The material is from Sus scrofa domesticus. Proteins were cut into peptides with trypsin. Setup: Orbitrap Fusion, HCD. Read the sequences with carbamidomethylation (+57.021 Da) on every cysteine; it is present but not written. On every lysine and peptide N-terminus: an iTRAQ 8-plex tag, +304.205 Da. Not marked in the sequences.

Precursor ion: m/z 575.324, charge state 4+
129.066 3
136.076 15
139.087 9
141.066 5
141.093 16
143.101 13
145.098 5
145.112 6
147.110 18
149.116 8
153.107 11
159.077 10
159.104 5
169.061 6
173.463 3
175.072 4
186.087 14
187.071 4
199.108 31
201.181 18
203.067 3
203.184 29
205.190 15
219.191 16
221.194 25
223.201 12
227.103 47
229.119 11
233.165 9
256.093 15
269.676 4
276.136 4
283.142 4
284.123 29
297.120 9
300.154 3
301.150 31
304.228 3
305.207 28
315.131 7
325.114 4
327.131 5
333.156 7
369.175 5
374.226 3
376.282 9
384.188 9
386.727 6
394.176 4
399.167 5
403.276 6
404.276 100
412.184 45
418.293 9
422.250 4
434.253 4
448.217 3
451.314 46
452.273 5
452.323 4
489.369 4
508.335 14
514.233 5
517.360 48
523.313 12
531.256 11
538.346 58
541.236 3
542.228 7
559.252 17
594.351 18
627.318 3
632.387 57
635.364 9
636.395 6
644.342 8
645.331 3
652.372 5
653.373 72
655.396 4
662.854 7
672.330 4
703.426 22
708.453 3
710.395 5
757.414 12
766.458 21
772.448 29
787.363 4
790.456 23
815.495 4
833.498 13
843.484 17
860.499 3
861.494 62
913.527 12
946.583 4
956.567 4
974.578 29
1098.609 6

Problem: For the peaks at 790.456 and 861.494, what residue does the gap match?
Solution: Between the peaks lies a gap of 71.038, matching alanine (A), for which the residue mass is 71.037.

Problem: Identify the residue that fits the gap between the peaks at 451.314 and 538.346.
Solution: gap=87.032; residue=serine (S); residue mass=87.032

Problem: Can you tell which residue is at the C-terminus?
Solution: K = lysine.

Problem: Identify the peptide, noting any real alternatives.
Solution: VLN[Deamidated]ASAIPEGQFIDSK (confidence 99%)

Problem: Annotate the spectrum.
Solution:
451.314 → y1
538.346 → y2
269.676 → y2 2+
653.373 → y3
766.458 → y4
913.527 → y5
1098.609 → y7
662.854 → y9 2+
404.276 → b1
517.360 → b2
632.387 → b3
703.426 → b4
790.456 → b5
861.494 → b6
974.578 → b7
635.364 → y3-H2O
710.395 → y10-H2O 2+
772.448 → b5-H2O
843.484 → b6-H2O
956.567 → b7-H2O
376.282 → a1
489.369 → a2
833.498 → a6
946.583 → a7
141.066 → internal AS-H2O
159.077 → internal AS
175.072 → internal DS-CO
186.087 → internal GQ
187.071 → internal N[Deamidated]A
199.108 → internal PE-CO
203.067 → internal DS
227.103 → internal PE
229.119 → internal LN[Deamidated]
284.123 → internal PEG
297.120 → internal EGQ-H2O
300.154 → internal LN[Deamidated]A
315.131 → internal EGQ
333.156 → internal GQF
559.252 → internal PEGQF
672.330 → internal PEGQFI

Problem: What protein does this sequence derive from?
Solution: Myosin-4 (MYH4, Q9TV62), residues 726 to 741; number of other genes with the same peptide: 7.

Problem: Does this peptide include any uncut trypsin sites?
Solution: There are none.